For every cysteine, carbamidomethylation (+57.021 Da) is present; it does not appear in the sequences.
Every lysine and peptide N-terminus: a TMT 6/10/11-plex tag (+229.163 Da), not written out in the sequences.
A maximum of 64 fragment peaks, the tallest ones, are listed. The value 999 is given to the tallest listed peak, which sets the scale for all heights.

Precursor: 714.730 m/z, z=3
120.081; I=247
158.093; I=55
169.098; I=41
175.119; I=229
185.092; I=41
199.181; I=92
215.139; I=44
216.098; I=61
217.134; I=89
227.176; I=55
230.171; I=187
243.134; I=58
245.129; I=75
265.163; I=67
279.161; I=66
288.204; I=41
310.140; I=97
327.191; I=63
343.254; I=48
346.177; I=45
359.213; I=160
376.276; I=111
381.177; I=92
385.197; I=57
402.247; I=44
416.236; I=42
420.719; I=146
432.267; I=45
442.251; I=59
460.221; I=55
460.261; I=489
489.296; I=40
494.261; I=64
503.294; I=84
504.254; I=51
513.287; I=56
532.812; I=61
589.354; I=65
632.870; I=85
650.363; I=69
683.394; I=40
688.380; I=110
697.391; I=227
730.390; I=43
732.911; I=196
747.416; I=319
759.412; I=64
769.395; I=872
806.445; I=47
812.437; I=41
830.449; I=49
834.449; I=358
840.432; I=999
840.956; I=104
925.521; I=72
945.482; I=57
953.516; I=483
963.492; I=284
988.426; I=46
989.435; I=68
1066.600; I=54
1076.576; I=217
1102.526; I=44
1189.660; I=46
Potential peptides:
1. ETPPDALILESPFTNIR, very strong, 99%
Mods: only the fixed ones
Chemical formula: C94[13C]4H157N22[15N]O30
Calculated monoisotopic mass: 2141.1571 Da
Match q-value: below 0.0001
Organism: Mus musculus
Precursor neutral mass: 2141.168 Da
Explained peaks: immonium F = 120.081, y1-17 = 158.093, y1 = 175.119, SP internal = 185.092, LI-28 internal = 199.181, LE-28 internal = 215.139, TN internal = 216.098, PF-28 internal = 217.134, LI internal = 227.176, cleaved tag = 230.171, LE internal = 243.134, PF internal = 245.129, y2 = 288.204, PPD internal = 310.140, PFT internal = 346.177, b1 = 359.213, PPDA internal = 381.177, y3 = 402.247, a2 = 432.267, b2-18 = 442.251, PFTN internal = 460.221, b2 = 460.261, PPDAL internal = 494.261, y4 = 503.294, y5 = 650.363, y6-17 = 730.390, y6 = 747.416, b5 = 769.395, a6 = 812.437, y7 = 834.449, b6 = 840.432, a7 = 925.521, y8-18 = 945.482, b7 = 953.516, y8 = 963.492, b8 = 1066.600, y9 = 1076.576, y10 = 1189.660

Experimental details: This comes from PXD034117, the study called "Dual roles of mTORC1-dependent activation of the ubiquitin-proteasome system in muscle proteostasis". Sample: Mus musculus. Experimental condition: material: skeletal muscle. The digesting enzyme was trypsin. The experiment used Q Exactive HF as its mass spectrometer.